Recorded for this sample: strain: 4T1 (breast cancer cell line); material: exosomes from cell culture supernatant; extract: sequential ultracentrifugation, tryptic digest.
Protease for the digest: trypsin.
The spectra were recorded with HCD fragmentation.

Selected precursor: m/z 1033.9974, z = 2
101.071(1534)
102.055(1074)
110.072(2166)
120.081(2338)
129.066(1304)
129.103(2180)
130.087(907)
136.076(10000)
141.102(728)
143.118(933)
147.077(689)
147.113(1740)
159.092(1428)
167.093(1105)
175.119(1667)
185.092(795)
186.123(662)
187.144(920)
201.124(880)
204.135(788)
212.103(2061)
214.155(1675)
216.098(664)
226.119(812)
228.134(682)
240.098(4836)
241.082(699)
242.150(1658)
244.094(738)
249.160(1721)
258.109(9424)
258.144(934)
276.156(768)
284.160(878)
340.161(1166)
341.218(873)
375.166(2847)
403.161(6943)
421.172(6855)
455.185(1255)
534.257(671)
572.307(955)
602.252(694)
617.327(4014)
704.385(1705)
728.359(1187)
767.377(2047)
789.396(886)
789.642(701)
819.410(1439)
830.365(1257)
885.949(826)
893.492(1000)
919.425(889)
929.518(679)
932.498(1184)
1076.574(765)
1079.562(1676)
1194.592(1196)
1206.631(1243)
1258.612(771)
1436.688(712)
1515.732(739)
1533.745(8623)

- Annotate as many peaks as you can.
  147.113 y1; 276.156 y2; 704.385 y6; 819.410 y7; 932.498 y8; 1079.562 y9; 258.109 b2; 421.172 b3; 129.103 y1-H2O; 130.087 y1-NH3; 258.144 y2-H2O; 240.098 b2-H2O; 241.082 b2-NH3; 403.161 b3-H2O; 102.055 a1; 212.103 int(PN); 340.161 int(PNQ); 101.071 immonium Q; 120.081 immonium F; 136.076 immonium Y

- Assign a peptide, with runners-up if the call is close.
  EQYVPNQEFIN(deam)SDLLEK (secure, 99%)

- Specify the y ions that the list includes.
  y1, y2, y6, y7, y8 and y9.

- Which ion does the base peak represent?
  m/z 136.076 is due to immonium Y, that is, the immonium ion of tyrosine.

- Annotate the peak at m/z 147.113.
  The peak at m/z 147.113 is assigned to y1, which represents the last residue (K), charge 1+.